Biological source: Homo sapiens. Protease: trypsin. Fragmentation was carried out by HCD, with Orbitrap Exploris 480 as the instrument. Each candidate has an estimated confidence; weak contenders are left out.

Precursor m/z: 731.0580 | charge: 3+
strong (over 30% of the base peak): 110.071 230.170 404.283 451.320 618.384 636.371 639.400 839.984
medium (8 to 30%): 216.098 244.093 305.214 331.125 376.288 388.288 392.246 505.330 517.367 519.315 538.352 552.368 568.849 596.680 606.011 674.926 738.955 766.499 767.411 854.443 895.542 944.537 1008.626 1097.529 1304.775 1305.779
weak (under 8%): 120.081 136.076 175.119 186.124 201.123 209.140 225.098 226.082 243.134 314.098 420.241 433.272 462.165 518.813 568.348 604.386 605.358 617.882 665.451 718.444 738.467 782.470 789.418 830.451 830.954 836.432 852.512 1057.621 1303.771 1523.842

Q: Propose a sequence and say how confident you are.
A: {"[TMTpro]-SIMMSQDLENVTSK[TMTpro]": 0.99}

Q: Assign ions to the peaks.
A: y1 at 451.320, y2 at 538.352, y3 at 639.400, y4 at 738.467, y5 at 852.512, b1 at 392.246, b2 at 505.330, b3 at 636.371, b4 at 767.411, b5 at 854.443, b7 at 1097.529, b5-H2O at 836.432, int(SQD) at 331.125, int(MSQD) at 462.165, intact tag at 305.214
Looks chimeric with: [TMTpro]-QK[TMTpro]GDVVLQSDHVIETLTK[TMTpro] (4+), giving y2 at 552.368, y3 at 665.451, y4 at 766.499, y5 at 895.542, y6 at 1008.626